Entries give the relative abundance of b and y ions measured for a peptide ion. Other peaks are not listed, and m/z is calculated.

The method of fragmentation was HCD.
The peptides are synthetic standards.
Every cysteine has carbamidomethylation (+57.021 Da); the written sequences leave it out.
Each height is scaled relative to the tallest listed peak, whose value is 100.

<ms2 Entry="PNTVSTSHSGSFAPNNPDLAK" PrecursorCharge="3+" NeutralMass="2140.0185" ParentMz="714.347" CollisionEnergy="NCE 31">
<MZ>147.113 212.103 218.150 313.151 331.234 412.219 412.698 434.730 456.215 528.241 543.314 637.294 657.357 727.855 771.400 824.390 848.390 865.411 868.452 914.945 962.445 965.469 968.443 1022.490 1173.590 1230.611 1273.581 1317.643</MZ>
<ab>32 79 20 36 16 11 7 28 8 13 85 8 16 9 14 7 7 21 100 16 9 26 7 24 8 12 14 20</ab>
<annotation>"y1" "b2" "y2" "b3" "y3" "b4" "b8(2+)" "y8(2+)" "b9(2+)" "b11(2+)" "y5" "b13(2+)" "y6" "y14(2+)" "y7" "b8" "b17(2+)" "y17(2+)" "y8" "y18(2+)" "b19(2+)" "y19(2+)" "b10" "y20(2+)" "y11" "y12" "b13" "y13"</annotation>
</ms2>

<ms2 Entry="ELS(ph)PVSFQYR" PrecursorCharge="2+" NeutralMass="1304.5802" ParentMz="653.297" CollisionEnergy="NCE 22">
<MZ>175.119 243.134 338.182 410.132 448.735 466.241 532.234 588.776 606.253 613.309 700.341 799.410 896.462 1063.461</MZ>
<ab>7 10 16 15 24 17 12 2 4 33 100 9 44 14</ab>
<annotation>"y1" "b2" "y2" "b3" "y7(2+)" "y3" "y8(2+)" "y9(2+)" "b5" "y4" "y5" "y6" "y7" "y8"</annotation>
</ms2>

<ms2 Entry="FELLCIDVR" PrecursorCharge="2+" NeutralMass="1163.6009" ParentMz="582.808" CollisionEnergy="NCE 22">
<MZ>175.119 274.187 277.118 331.668 388.210 389.214 390.202 444.752 502.298 503.286 509.273 662.329 663.317 775.413 776.401 888.497 891.428 990.496 1017.540</MZ>
<ab>5 33 81 2 2 33 60 17 38 26 3 100 32 49 19 77 12 2 7</ab>
<annotation>"y1" "y2" "b2" "y5(2+)" "y6(2+)" "y3" "b3" "y7(2+)" "y4" "b4" "y8(2+)" "y5" "b5" "y6" "b6" "y7" "b7" "b8" "y8"</annotation>
</ms2>

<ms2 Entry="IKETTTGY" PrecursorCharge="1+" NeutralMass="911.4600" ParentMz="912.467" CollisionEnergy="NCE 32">
<MZ>182.081 239.103 242.186 340.150 371.229 441.198 472.277 542.246 573.324 674.372 731.393 799.383</MZ>
<ab>12 21 67 73 100 15 33 28 53 54 40 71</ab>
<annotation>"y1" "y2" "b2" "y3" "b3" "y4" "b4" "y5" "b5" "b6" "b7" "y7"</annotation>
</ms2>

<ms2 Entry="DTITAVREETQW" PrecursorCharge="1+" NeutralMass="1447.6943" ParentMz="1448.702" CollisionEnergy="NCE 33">
<MZ>217.082 330.166 333.156 431.214 434.203 502.251 601.319 692.289 757.420 848.390 886.463 947.458 1015.505 1018.495 1116.553 1119.543 1232.627 1244.612 1333.675</MZ>
<ab>4 6 4 17 1 17 13 1 20 9 10 6 27 10 7 4 5 17 100</ab>
<annotation>"b2" "b3" "y2" "b4" "y3" "b5" "b6" "y5" "b7" "y6" "b8" "y7" "b9" "y8" "b10" "y9" "y10" "b11" "y11"</annotation>
</ms2>

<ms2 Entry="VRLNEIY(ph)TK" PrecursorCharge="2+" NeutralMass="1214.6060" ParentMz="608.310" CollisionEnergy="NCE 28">
<MZ>147.113 248.160 256.177 369.261 483.304 484.734 491.190 558.776 604.274 612.346 725.430 733.317 847.360 960.444 968.460 1069.508</MZ>
<ab>65 63 17 7 18 18 71 8 32 62 100 5 10 40 96 62</ab>
<annotation>"y1" "y2" "b2" "b3" "b4" "b7(2+)" "y3" "y8(2+)" "y4" "b5" "b6" "y5" "y6" "y7" "b7" "b8"</annotation>
</ms2>

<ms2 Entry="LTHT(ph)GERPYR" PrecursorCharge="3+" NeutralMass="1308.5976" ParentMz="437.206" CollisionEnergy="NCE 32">
<MZ>175.119 215.139 218.121 296.172 360.693 389.204 435.235 479.711 548.240 591.336 598.764 777.400</MZ>
<ab>29 24 5 21 5 100 65 5 15 9 29 13</ab>
<annotation>"y1" "b2" "y3(2+)" "y4(2+)" "y5(2+)" "y6(2+)" "y3" "y7(2+)" "y8(2+)" "y4" "y9(2+)" "y6"</annotation>
</ms2>

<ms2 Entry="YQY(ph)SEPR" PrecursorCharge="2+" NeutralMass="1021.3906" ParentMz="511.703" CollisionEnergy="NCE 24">
<MZ>175.119 272.172 292.129 401.214 430.171 488.246 535.159 622.191 731.276 751.233 859.335</MZ>
<ab>2 49 38 4 26 16 11 2 100 11 10</ab>
<annotation>"y1" "y2" "b2" "y3" "y6(2+)" "y4" "b3" "b4" "y5" "b5" "y6"</annotation>
</ms2>

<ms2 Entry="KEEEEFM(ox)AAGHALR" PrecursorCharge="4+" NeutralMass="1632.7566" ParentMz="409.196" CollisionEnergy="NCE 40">
<MZ>175.119 248.653 258.145 277.164 288.203 312.682 348.201 359.240 387.187 421.719 496.299 516.230 553.320 624.358 645.273 695.395</MZ>
<ab>100 43 9 25 26 27 21 70 9 3 19 10 71 40 13 21</ab>
<annotation>"y1" "y4(2+)" "b2" "y5(2+)" "y2" "y6(2+)" "y7(2+)" "y3" "b3" "y8(2+)" "y4" "b4" "y5" "y6" "b5" "y7"</annotation>
</ms2>